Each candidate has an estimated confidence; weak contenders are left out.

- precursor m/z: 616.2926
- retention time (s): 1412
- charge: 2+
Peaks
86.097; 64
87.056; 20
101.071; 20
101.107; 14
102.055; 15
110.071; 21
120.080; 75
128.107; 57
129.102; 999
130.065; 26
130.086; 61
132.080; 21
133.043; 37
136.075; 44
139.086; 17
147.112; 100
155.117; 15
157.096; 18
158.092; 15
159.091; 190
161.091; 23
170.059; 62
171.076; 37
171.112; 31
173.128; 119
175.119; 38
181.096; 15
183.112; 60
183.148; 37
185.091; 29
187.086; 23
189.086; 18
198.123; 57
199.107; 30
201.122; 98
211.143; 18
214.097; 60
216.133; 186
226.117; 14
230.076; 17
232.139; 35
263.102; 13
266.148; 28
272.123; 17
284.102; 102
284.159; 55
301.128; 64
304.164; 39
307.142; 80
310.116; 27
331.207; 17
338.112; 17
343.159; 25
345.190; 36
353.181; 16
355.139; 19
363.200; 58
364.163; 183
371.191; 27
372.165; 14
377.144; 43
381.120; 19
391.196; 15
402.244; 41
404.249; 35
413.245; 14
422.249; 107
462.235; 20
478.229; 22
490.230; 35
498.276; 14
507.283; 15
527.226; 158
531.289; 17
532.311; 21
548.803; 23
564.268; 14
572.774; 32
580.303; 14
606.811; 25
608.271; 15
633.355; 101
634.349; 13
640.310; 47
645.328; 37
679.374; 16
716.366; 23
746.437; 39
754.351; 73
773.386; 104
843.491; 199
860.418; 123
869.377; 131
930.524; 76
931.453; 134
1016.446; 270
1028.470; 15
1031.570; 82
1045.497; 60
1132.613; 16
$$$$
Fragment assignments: 175.119 is y1 | 232.139 is y2 | 331.207 is y3 | 402.244 is y4 | 531.289 is y5 | 645.328 is y6 | 716.366 is y7 | 773.386 is y8 | 860.418 is y9 | 931.453 is y10 | 1045.497 is y11 | 301.128 is b2 | 372.165 is b3 | 158.092 is y1-NH3 | 1028.470 is y11-NH3 | 284.102 is b2-NH3 | 355.139 is b3-NH3 | 87.056 is N immonium | 102.055 is E immonium | 159.091 is W immonium
Call: WNASGANEAVGR [confident, 99%]
Monoisotopic mass: 1230.5741 Da
Precursor error: -2.8 ppm
Matched intensity: 18%
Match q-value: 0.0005
Protein: PRA1 family protein (PHATRDRAFT_46321, B7G0T9)
Residues: 34-45
Taxon: Phaeodactylum tricornutum
Further peaks fit a co-eluting peptide: SKFDNLYGC[Carbamidomethyl]K, charge 2, m/z 616.29; its peaks: 147.112 is y1 | 216.133 is b2 | 307.142 is y2 | 363.200 is b3 | 364.163 is y3 | 478.229 is b4 | 527.226 is y4 | 640.310 is y5 | 754.351 is y6 | 869.377 is y7 | 1016.446 is y8

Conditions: The biological source of the sample is Phaeodactylum tricornutum. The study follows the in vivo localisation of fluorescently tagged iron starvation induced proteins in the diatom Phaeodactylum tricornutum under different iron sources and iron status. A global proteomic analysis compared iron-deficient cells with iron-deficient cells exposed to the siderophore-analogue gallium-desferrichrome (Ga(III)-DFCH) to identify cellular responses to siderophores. The sample: material: cells. For digestion, trypsin was used. The spectra were recorded on Q Exactive Plus.